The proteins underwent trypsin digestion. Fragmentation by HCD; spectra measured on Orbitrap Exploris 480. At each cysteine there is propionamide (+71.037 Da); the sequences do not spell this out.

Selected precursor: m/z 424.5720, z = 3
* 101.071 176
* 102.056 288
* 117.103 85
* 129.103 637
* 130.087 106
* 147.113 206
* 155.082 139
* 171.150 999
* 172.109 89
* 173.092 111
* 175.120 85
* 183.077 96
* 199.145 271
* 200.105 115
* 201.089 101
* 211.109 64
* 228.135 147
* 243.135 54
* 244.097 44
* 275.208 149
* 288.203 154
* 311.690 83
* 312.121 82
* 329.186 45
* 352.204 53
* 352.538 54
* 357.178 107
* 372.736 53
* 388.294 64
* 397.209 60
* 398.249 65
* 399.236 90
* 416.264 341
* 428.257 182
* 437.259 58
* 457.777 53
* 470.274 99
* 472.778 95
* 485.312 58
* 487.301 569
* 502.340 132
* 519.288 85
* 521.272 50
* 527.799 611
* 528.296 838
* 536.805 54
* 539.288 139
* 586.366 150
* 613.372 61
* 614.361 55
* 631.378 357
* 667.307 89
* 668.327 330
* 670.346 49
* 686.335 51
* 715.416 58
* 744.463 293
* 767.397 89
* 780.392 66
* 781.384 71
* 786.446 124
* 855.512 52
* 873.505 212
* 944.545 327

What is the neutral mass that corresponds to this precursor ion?
It comes to 1270.694 Da, via (m/z − 1.00728) × 3.

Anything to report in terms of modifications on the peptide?
No modification to report.

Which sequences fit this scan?
- EEVKAEVAQLR, probability 0.99

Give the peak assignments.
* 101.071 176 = imm. Q
* 102.056 288 = a1
* 117.103 85 = n/a
* 129.103 637 = n/a
* 130.087 106 = n/a
* 147.113 206 = n/a
* 155.082 139 = n/a
* 171.150 999 = n/a
* 172.109 89 = n/a
* 173.092 111 = n/a
* 175.120 85 = y1
* 183.077 96 = n/a
* 199.145 271 = n/a
* 200.105 115 = n/a
* 201.089 101 = n/a
* 211.109 64 = n/a
* 228.135 147 = n/a
* 243.135 54 = n/a
* 244.097 44 = n/a
* 275.208 149 = n/a
* 288.203 154 = y2
* 311.690 83 = n/a
* 312.121 82 = n/a
* 329.186 45 = internal KAE
* 352.204 53 = n/a
* 352.538 54 = n/a
* 357.178 107 = n/a
* 372.736 53 = n/a
* 388.294 64 = n/a
* 397.209 60 = n/a
* 398.249 65 = n/a
* 399.236 90 = y3-17
* 416.264 341 = y3
* 428.257 182 = n/a
* 437.259 58 = n/a
* 457.777 53 = y8^2
* 470.274 99 = y4-17
* 472.778 95 = n/a
* 485.312 58 = n/a
* 487.301 569 = y4
* 502.340 132 = n/a
* 519.288 85 = n/a
* 521.272 50 = n/a
* 527.799 611 = n/a
* 528.296 838 = n/a
* 536.805 54 = n/a
* 539.288 139 = b5-18
* 586.366 150 = y5
* 613.372 61 = n/a
* 614.361 55 = n/a
* 631.378 357 = n/a
* 667.307 89 = n/a
* 668.327 330 = b6-18
* 670.346 49 = n/a
* 686.335 51 = b6
* 715.416 58 = y6
* 744.463 293 = n/a
* 767.397 89 = b7-18
* 780.392 66 = n/a
* 781.384 71 = n/a
* 786.446 124 = y7
* 855.512 52 = n/a
* 873.505 212 = n/a
* 944.545 327 = n/a
Likely also present: VVQAEIENLKK [z=3] - y1 147.113, b2 199.145, y2 275.208, y3 388.294, y4 502.340, y5 631.378, y6 744.463, y7 873.505, y8 944.545